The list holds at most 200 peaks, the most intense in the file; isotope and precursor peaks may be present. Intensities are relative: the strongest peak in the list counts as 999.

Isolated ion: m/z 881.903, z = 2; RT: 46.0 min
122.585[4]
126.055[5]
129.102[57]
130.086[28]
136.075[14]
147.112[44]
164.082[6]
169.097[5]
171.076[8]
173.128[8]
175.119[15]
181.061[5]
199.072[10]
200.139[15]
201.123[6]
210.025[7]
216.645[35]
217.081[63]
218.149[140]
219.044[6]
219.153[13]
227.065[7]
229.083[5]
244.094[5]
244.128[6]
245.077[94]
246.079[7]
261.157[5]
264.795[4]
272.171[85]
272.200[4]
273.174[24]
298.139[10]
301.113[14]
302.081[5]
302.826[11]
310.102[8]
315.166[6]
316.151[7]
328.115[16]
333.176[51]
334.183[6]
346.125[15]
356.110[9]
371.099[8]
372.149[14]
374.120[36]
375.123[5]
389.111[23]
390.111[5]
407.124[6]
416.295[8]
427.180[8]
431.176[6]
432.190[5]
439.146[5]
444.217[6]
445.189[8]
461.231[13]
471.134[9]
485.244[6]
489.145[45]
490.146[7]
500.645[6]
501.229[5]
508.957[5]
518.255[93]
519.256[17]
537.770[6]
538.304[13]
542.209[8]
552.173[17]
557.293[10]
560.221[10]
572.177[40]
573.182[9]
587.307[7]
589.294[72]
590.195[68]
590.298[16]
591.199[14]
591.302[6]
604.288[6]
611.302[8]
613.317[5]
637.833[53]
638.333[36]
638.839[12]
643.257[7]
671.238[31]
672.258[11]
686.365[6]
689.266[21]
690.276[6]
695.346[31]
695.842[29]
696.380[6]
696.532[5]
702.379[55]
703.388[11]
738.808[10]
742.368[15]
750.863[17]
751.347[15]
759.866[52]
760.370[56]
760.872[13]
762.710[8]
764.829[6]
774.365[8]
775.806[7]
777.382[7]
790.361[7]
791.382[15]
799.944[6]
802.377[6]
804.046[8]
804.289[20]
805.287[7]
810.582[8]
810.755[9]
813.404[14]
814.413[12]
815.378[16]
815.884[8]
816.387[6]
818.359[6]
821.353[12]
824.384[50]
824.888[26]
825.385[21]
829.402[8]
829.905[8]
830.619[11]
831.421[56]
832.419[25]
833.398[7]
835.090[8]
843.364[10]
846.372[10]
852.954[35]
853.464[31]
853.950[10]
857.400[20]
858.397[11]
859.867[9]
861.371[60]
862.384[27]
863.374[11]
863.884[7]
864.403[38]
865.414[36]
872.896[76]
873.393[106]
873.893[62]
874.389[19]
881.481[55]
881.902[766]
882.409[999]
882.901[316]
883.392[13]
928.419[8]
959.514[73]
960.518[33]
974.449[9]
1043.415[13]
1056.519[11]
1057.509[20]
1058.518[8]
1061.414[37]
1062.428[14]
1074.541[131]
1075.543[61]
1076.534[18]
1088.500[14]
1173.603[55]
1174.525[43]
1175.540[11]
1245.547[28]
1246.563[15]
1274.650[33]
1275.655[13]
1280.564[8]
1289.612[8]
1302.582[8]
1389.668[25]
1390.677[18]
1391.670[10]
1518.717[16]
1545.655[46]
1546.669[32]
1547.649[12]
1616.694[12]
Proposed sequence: DEEDTVDKELAGQDAK (99%)
PTMs: none
Molecular formula: C71H115N19O33
Calculated mass: 1761.7905 Da
Matched intensity: 74%
Backbone bonds with an ion: 15 of 15
Taxon: Mus musculus
Observed mass: 1761.791 Da
Ions assigned:
* 147.112 = y1
* 218.149 = y2
* 333.176 = y3
* 461.231 = y4
* 518.255 = y5
* 589.294 = y6
* 702.379 = y7
* 831.421 = y8
* 959.514 = y9
* 1074.541 = y10
* 537.770 = y10^2+
* 1173.603 = y11
* 587.307 = y11^2+
* 1274.650 = y12
* 637.833 = y12^2+
* 1389.668 = y13
* 695.346 = y13^2+
* 1518.717 = y14
* 759.866 = y14^2+
* 824.384 = y15^2+
* 245.077 = b2
* 374.120 = b3
* 489.145 = b4
* 590.195 = b5
* 689.266 = b6
* 804.289 = b7
* 1061.414 = b9
* 1245.547 = b11
* 1302.582 = b12
* 1545.655 = b14
* 1616.694 = b15
* 129.102 = y1-H2O
* 130.086 = y1-NH3
* 200.139 = y2-H2O
* 201.123 = y2-NH3
* 315.166 = y3-H2O
* 316.151 = y3-NH3
* 501.229 = y5-NH3
* 813.404 = y8-H2O
* 1056.519 = y10-H2O
* 1057.509 = y10-NH3
* 750.863 = y14-H2O^2+
* 751.347 = y14-NH3^2+
* 815.378 = y15-H2O^2+
* 227.065 = b2-H2O
* 356.110 = b3-H2O
* 471.134 = b4-H2O
* 572.177 = b5-H2O
* 1043.415 = b9-H2O
* 217.081 = a2
* 346.125 = a3
* 872.896 = parent-H2O^2+
* 873.393 = parent-NH3^2+
* 881.902 = parent^2+
* 244.094 = QD internal
* 244.128 = DK internal
* 301.113 = GQD internal
* 372.149 = AGQD internal
* 431.176 = DTVD internal
* 445.189 = EDTV internal
* 219.153 = y2 13C
* 246.079 = b2 13C
* 334.183 = y3 13C
* 375.123 = b3 13C
* 490.146 = b4 13C
* 519.256 = y5 13C
* 573.182 = b5-H2O 13C
* 590.298 = y6 13C
* 591.199 = b5 13C
* 591.302 = y6 13C2
* 638.333 = y12^2+ 13C
* 638.839 = y12^2+ 13C2
* 695.842 = y13^2+ 13C
* 703.388 = y7 13C
* 760.370 = y14^2+ 13C
* 760.872 = y14^2+ 13C2
* 805.287 = b7 13C
* 814.413 = y8-H2O 13C
* 815.884 = y15-H2O^2+ 13C
* 816.387 = y15-H2O^2+ 13C2
* 824.888 = y15^2+ 13C
* 825.385 = y15^2+ 13C2
* 832.419 = y8 13C
* 873.893 = parent-NH3^2+ 13C
* 874.389 = parent-NH3^2+ 13C2
* 882.409 = parent^2+ 13C
* 960.518 = y9 13C
* 1058.518 = y10-NH3 13C
* 1075.543 = y10 13C
* 1275.655 = y12 13C
* 1390.677 = y13 13C
* 1391.670 = y13 13C2
* 1546.669 = b14 13C

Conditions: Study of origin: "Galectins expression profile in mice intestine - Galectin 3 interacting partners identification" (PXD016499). Species: Mus musculus. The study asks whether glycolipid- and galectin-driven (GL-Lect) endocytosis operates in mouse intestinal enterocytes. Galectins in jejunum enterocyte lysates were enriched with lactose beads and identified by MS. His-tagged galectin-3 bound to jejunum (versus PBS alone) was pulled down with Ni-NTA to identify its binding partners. Sample conditions: strain: C57BL/6; material: jejunum enterocytes. Proteins were digested with trypsin. Peptides were fragmented with HCD.